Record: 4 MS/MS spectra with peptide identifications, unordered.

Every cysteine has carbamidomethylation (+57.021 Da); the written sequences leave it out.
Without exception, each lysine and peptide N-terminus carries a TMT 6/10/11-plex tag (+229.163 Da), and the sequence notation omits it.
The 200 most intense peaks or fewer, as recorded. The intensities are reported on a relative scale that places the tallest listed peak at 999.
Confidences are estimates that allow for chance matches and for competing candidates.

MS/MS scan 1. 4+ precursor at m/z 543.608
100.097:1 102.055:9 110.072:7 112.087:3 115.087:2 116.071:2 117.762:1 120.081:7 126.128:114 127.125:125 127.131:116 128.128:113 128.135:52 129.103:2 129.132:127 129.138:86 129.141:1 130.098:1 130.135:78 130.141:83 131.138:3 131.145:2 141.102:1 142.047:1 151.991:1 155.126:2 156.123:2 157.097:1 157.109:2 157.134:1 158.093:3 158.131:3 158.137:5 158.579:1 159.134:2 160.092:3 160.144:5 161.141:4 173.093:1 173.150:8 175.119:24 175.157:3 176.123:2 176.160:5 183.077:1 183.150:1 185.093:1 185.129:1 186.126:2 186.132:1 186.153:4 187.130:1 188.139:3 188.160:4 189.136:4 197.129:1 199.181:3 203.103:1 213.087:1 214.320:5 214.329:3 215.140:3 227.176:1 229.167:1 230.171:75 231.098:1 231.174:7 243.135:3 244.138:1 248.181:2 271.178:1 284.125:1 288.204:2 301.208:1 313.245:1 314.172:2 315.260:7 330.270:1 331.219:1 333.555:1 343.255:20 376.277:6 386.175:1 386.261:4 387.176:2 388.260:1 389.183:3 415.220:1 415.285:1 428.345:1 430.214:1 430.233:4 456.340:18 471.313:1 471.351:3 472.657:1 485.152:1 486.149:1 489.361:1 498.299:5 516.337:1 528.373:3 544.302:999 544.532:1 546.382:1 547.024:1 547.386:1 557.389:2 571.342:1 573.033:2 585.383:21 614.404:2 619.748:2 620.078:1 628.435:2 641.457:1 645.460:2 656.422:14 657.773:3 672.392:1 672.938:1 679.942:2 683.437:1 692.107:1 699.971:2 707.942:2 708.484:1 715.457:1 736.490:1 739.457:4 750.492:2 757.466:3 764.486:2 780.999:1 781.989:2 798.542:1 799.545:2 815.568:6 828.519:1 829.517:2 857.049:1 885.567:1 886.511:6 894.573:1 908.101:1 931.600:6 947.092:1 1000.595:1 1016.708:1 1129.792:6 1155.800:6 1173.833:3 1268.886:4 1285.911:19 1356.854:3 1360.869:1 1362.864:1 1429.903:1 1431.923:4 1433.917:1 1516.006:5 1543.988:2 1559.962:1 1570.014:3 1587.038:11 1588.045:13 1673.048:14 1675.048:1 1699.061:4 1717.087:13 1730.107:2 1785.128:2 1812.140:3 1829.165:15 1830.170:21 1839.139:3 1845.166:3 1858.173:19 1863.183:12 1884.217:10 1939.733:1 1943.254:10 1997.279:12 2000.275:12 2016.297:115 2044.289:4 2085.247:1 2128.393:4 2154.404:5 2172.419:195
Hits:
1. LLEATELKGIKLR	0.99
Cleavages seen: 10 of 12
From protein: Spectrin alpha chain, non-erythrocytic 1 (SPTAN1, Q13813)
Stretches of unproven order: L7-K8, G9-I10
Marked peaks:
| m/z | ion |
|---|---|
| 102.055 | imm E |
| 112.087 | imm R-NH3 |
| 126.128 | tag reporter |
| 127.125 | tag reporter |
| 127.131 | tag reporter |
| 128.128 | tag reporter |
| 128.135 | tag reporter |
| 129.132 | tag reporter |
| 129.138 | tag reporter |
| 129.141 | tag reporter |
| 130.135 | tag reporter |
| 130.141 | tag reporter |
| 131.138 | tag reporter |
| 131.145 | tag reporter |
| 157.109 | y1-H2O |
| 158.093 | y1-NH3 |
| 175.119 | y1 |
| 176.123 | y1 isotope |
| 230.171 | whole tag |
| 231.174 | whole tag isotope |
| 271.178 | y2-NH3 |
| 288.204 | y2 |
| 314.172 | internal-LEA |
| 315.260 | a1 |
| 343.255 | b1 |
| 415.220 | internal-LEAT |
| 428.345 | a2 |
| 456.340 | b2 |
| 528.373 | internal-LKG |
| 557.389 | a3 |
| 585.383 | b3 |
| 628.435 | y3-NH3 |
| 641.457 | internal-LKGI |
| 645.460 | y3 |
| 656.422 | b4 |
| 739.457 | b5-H2O |
| 757.466 | b5 |
| 798.542 | y5-NH3 |
| 815.568 | y5 |
| 886.511 | b6 |
| 1155.800 | y6-NH3 |
| 1268.886 | y7-NH3 |
| 1285.911 | y7 |
| 1356.854 | b8 |
| 1516.006 | y9 |
| 1570.014 | y10-NH3 |
| 1587.038 | y10 |
| 1588.045 | y10 isotope |
| 1699.061 | y11-NH3 |
| 1812.140 | y12-NH3 |
| 1829.165 | y12 |
| 1830.170 | y12 isotope |
| 1884.217 | b11 |

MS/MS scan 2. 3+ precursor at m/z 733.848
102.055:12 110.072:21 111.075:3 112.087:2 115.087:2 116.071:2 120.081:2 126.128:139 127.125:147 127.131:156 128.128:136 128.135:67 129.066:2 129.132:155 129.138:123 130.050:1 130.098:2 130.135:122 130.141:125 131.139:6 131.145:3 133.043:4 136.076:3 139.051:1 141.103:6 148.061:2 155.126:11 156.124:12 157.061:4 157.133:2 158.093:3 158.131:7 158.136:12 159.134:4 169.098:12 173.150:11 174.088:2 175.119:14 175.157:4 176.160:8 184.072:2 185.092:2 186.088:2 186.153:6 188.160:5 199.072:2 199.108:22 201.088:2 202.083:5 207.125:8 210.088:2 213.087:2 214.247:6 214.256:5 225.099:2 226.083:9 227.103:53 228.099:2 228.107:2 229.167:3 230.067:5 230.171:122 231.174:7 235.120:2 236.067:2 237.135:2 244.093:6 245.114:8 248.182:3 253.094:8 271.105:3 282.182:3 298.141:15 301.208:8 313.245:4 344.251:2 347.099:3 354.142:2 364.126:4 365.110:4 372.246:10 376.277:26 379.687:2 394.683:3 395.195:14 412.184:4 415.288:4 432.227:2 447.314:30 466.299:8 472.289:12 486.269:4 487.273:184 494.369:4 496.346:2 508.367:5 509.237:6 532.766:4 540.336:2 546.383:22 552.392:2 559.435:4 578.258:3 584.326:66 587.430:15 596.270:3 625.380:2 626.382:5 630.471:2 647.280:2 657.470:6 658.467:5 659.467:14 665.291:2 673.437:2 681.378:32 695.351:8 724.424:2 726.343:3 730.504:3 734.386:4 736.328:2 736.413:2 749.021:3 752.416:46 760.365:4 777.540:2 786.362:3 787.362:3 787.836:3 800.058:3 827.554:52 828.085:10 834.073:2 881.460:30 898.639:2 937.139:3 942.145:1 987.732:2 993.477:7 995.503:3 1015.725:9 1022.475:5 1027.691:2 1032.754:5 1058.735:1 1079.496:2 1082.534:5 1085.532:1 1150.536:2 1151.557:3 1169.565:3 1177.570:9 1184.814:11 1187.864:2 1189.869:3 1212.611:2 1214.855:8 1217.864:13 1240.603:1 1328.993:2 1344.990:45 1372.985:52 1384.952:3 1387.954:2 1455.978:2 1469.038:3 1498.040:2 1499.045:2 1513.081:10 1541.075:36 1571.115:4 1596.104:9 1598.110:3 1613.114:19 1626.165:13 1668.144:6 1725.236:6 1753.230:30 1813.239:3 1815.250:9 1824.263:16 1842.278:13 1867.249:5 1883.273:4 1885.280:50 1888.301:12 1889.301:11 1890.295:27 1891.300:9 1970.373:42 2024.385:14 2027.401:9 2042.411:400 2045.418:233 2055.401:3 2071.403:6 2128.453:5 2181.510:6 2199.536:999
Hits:
1. KAKKPALVAK	0.90
Cleavages seen: 8 of 9
Stretches of unproven order: A2-K3
Marked peaks:
| m/z | ion |
|---|---|
| 126.128 | tag reporter |
| 127.125 | tag reporter |
| 127.131 | tag reporter |
| 128.128 | tag reporter |
| 128.135 | tag reporter |
| 129.132 | tag reporter |
| 129.138 | tag reporter |
| 130.135 | tag reporter |
| 130.141 | tag reporter |
| 131.139 | tag reporter |
| 131.145 | tag reporter |
| 230.171 | whole tag |
| 231.174 | whole tag isotope |
| 376.277 | y1 |
| 447.314 | y2 |
| 508.367 | b3++ |
| 546.383 | y3 |
| 559.435 | a1 |
| 587.430 | b1 |
| 630.471 | a2 |
| 659.467 | y4 |
| 730.504 | y5 |
| 827.554 | y6 |
| 987.732 | a3 |
| 1015.725 | b3 |
| 1184.814 | y7 |
| 1344.990 | a4 |
| 1372.985 | b4 |
| 1513.081 | a6 |
| 1541.075 | b6 |
| 1613.114 | y9 |
| 1725.236 | a8 |
| 1753.230 | b8 |
| 1824.263 | b9 |
| 2199.536 | p |

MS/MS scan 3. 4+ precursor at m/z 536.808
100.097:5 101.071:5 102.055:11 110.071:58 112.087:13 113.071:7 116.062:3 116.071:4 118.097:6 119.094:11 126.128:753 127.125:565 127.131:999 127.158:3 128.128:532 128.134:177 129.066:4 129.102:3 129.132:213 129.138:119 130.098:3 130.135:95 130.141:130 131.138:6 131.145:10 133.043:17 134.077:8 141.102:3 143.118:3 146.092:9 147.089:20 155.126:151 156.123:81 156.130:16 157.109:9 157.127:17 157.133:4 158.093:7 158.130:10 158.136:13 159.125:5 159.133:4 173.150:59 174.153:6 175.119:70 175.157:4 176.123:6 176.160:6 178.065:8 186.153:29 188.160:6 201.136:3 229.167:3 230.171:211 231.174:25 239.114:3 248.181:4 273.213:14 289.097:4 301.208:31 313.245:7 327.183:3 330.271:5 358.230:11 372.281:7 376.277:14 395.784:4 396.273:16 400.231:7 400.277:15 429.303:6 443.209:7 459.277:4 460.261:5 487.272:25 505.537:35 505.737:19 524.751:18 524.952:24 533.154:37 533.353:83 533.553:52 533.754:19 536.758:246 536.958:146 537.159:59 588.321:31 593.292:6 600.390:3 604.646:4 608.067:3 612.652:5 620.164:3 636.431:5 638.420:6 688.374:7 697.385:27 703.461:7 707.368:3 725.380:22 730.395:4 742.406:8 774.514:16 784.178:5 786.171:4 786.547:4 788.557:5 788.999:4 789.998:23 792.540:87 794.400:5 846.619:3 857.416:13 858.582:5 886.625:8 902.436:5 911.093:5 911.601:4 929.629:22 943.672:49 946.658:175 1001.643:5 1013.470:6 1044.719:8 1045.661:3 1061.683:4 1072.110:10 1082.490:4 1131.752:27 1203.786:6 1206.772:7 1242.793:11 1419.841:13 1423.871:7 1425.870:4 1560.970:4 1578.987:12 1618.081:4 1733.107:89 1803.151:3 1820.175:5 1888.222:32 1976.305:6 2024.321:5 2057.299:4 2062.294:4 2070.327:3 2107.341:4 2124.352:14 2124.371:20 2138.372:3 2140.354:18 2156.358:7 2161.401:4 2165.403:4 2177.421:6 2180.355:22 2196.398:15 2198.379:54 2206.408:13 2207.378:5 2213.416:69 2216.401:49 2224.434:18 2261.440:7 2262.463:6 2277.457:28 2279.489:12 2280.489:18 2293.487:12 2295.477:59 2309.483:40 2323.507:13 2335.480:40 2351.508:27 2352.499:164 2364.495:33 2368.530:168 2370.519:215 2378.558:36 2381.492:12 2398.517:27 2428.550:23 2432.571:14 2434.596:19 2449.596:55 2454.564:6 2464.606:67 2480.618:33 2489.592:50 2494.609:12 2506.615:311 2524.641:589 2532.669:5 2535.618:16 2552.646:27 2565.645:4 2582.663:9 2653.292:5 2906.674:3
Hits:
1. QETHCQSTPLKK	0.90
Cleavages seen: 10 of 11
From protein: Anillin (ANLN, Q9NQW6)
Stretches of unproven order: L10-K11
Marked peaks:
| m/z | ion |
|---|---|
| 101.071 | imm Q |
| 102.055 | imm E |
| 110.071 | imm H |
| 126.128 | tag reporter |
| 127.125 | tag reporter |
| 127.131 | tag reporter |
| 128.128 | tag reporter |
| 128.134 | tag reporter |
| 129.132 | tag reporter |
| 129.138 | tag reporter |
| 130.135 | tag reporter |
| 130.141 | tag reporter |
| 131.138 | tag reporter |
| 131.145 | tag reporter |
| 133.043 | imm C(cam) |
| 230.171 | whole tag |
| 231.174 | whole tag isotope |
| 358.230 | b1 |
| 376.277 | y1 |
| 443.209 | b5++ |
| 459.277 | a2 |
| 487.272 | b2 |
| 588.321 | b3 |
| 697.385 | a4 |
| 707.368 | b4-H2O |
| 725.380 | b4 |
| 846.619 | y3 |
| 943.672 | y4 |
| 1013.470 | b6 |
| 1044.719 | y5 |
| 1082.490 | b7-H2O |
| 1131.752 | y6 |
| 1242.793 | y7-NH3 |
| 1419.841 | y8 |

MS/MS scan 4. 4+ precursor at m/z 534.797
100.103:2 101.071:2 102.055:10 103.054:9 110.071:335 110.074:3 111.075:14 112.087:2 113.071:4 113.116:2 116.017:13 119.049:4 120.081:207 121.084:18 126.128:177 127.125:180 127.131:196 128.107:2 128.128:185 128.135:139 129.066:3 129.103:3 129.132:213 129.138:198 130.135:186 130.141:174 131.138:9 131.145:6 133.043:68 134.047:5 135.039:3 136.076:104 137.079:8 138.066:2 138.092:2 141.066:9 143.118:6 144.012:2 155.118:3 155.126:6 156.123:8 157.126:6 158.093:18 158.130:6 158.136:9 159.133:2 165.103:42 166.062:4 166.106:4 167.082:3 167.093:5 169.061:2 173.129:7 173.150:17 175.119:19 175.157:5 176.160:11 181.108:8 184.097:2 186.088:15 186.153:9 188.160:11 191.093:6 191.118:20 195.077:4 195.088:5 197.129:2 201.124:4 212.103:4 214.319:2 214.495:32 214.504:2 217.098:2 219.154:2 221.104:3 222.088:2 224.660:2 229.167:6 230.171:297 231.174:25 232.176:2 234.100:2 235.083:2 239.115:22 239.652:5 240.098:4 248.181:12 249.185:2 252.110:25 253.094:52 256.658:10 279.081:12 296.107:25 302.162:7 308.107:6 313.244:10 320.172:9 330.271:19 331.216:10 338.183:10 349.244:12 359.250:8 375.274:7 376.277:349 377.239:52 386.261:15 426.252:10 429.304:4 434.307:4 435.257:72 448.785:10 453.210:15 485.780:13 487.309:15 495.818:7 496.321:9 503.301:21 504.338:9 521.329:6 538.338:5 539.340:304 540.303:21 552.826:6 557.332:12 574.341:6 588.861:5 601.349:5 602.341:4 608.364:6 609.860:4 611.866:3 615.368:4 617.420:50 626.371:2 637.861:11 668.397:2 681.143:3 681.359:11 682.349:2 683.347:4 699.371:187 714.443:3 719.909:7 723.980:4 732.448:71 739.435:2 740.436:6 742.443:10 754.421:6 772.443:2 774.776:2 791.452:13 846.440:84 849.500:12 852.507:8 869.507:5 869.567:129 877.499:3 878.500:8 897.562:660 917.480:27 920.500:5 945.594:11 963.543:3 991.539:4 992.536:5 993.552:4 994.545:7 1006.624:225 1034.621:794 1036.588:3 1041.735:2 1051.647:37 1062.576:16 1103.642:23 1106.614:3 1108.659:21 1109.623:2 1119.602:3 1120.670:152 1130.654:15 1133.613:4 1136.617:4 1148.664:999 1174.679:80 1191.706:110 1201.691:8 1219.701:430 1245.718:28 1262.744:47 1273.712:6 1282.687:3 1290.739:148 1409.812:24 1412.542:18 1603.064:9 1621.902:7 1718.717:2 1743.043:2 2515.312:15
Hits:
1. FYKHNAAFCYK	0.99
Cleavages seen: 10 of 10
From protein: Sorbitol dehydrogenase (SORD, Q00796)
Stretches of unproven order: none
Marked peaks:
| m/z | ion |
|---|---|
| 110.071 | imm H |
| 111.075 | imm H isotope |
| 120.081 | imm F |
| 121.084 | imm F isotope |
| 126.128 | tag reporter |
| 127.125 | tag reporter |
| 127.131 | tag reporter |
| 128.128 | tag reporter |
| 128.135 | tag reporter |
| 129.132 | tag reporter |
| 129.138 | tag reporter |
| 130.135 | tag reporter |
| 130.141 | tag reporter |
| 131.138 | tag reporter |
| 131.145 | tag reporter |
| 133.043 | imm C(cam) |
| 134.047 | imm C(cam) isotope |
| 136.076 | imm Y |
| 137.079 | imm Y isotope |
| 158.093 | internal-NA-CO |
| 186.088 | internal-NA |
| 230.171 | whole tag |
| 231.174 | whole tag isotope |
| 232.176 | whole tag 2nd isotope |
| 252.110 | internal-HN |
| 308.107 | internal-FC |
| 349.244 | a1 |
| 359.250 | y1-NH3 |
| 376.277 | y1 |
| 377.239 | b1 |
| 521.329 | y2-H2O |
| 539.340 | y2 |
| 540.303 | b2 |
| 601.349 | b6-H2O++ |
| 681.359 | y3-H2O |
| 682.349 | y3-NH3 |
| 699.371 | y3 |
| 846.440 | y4 |
| 869.567 | a3 |
| 897.562 | b3 |
| 917.480 | y5 |
| 1006.624 | a4 |
| 1034.621 | b4 |
| 1120.670 | a5 |
| 1130.654 | b5-H2O |
| 1148.664 | b5 |
| 1191.706 | a6 |
| 1201.691 | b6-H2O |
| 1219.701 | b6 |
| 1262.744 | a7 |
| 1273.712 | b7-NH3 |
| 1290.739 | b7 |

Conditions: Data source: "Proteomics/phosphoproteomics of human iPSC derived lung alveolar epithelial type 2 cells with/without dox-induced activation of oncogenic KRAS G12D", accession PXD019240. The origin of the sample is Homo sapiens. Tryptic digestion, TMT 10-plex labelling of eight samples, pooling, basic reversed-phase HPLC into 12 fractions; each fraction analysed directly for proteome and after phosphopeptide enrichment; HCD on Q Exactive HF-X; MaxQuant/Andromeda peak lists. Proteins were cut into peptides with trypsin. The mass spectrometer used for acquisition was Q Exactive HF-X. Charge deconvolution was applied to those fragments whose charge was readable.